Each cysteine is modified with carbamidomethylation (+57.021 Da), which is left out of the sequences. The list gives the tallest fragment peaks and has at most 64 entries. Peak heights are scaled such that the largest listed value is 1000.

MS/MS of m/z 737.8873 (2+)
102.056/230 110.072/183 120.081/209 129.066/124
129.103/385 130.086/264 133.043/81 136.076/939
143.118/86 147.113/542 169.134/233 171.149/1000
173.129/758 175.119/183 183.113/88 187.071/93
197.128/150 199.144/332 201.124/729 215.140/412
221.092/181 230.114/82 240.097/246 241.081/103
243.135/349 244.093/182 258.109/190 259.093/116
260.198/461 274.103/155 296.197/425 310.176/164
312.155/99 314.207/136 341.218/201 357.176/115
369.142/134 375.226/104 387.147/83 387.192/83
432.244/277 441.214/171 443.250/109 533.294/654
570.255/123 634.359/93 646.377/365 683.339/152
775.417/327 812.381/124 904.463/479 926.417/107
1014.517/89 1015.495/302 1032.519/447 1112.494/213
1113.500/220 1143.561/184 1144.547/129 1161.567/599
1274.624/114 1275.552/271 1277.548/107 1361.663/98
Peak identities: 147.113 (y1 +K), 260.198 (y2 +L), 375.226 (y3 +D), 432.244 (y4 +G), 533.294 (y5 +T), 646.377 (y6 +I), 775.417 (y7 +E), 904.463 (y8 +E), 1032.519 (y9 +Q), 1161.567 (y10 +E), 1361.663 (y12 +SI), 201.124 (b2 +LS), 314.207 (b3 +I), 443.250 (b4 +E), 129.103 (y1-H2O), 130.086 (y1-NH3), 1014.517 (y9-H2O), 1015.495 (y9-NH3), 1143.561 (y10-H2O), 1144.547 (y10-NH3), 183.113 (b2-H2O), 296.197 (b3-H2O), 173.129 (a2), 197.128 (internal IT-H2O), 215.140 (internal IT), 230.114 (internal EQ-CO), 240.097 (internal EQ-H2O), 241.081 (internal EE-H2O), 243.135 (internal IE), 258.109 (internal EQ), 259.093 (internal EE), 274.103 (internal TGD), 102.056 (imm(E))
Candidate: LSIEQEEITGDLK (confident)
Modifications: none; Molecular formula: C63H107N15O25; Mass error: +2.6 ppm; Matched intensity: 61%; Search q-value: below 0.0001; Neutral mass: 1473.760 Da; Order taken from the database: none
Probably co-isolated: VVYGENEIEMYK [z=2] - 199.144 (b2), 310.176 (y2), 441.214 (y3), 570.255 (y4), 683.339 (y5), 812.381 (y6), 1112.494 (y9), 1275.552 (y10)

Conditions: Peptides were produced with trypsin as the protease. Fragmentation used: HCD.